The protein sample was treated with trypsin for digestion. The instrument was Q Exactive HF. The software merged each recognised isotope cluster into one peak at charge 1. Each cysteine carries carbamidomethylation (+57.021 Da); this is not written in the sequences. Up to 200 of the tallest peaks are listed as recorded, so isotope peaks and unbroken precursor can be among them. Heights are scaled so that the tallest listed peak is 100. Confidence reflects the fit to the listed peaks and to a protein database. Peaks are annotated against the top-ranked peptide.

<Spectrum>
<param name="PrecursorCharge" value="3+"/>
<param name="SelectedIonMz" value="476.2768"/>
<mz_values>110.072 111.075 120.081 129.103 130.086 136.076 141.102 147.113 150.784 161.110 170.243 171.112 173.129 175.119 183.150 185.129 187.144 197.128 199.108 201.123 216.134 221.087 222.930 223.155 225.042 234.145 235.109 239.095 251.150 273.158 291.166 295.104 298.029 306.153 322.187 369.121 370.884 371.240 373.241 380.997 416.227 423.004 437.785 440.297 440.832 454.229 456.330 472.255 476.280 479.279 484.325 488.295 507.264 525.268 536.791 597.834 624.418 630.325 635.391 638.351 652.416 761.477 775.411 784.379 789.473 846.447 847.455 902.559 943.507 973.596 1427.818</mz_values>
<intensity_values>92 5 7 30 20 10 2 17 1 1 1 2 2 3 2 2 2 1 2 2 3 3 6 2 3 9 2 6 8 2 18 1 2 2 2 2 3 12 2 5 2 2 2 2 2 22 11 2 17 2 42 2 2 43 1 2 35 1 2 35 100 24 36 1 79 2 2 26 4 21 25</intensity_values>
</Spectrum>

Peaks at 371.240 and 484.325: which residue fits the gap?
Gap of 113.085 observed, consistent with residue mass 113.084 for leucine or isoleucine (L/I).

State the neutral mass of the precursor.
That works out to 1425.809 Da: (m/z − 1.00728) × 3.

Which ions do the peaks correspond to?
y1	147.113
y2	234.145
y3	291.166
y4	454.229
y5	525.268
y6	638.351
y7	775.411
y8	846.447
y9	943.507
y9^2	472.255
b3	371.240
b4	484.325
b6	652.416
b7	789.473
b8	902.559
b9	973.596
y1-H2O	129.103
y1-NH3	130.086
y2-H2O	216.134
y3-H2O	273.158
b6-NH3	635.391
a4	456.330
a6	624.418
a7	761.477
precursor^3	476.280
LA internal	185.129
HL-CO internal	223.155
AY internal	235.109
HL internal	251.150
AHL internal	322.187
imm(H)	110.072
imm(Y)	136.076
imm(H) isotope	111.075
y8 isotope	847.455

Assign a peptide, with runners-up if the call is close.
1. RLTIPAHLAYGSK (very strong)

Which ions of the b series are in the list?
b3, b4, b6, b7, b8 and b9.

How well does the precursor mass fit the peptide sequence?
The theoretical value, m/z 476.2770, yields a relative error of -0.5 ppm.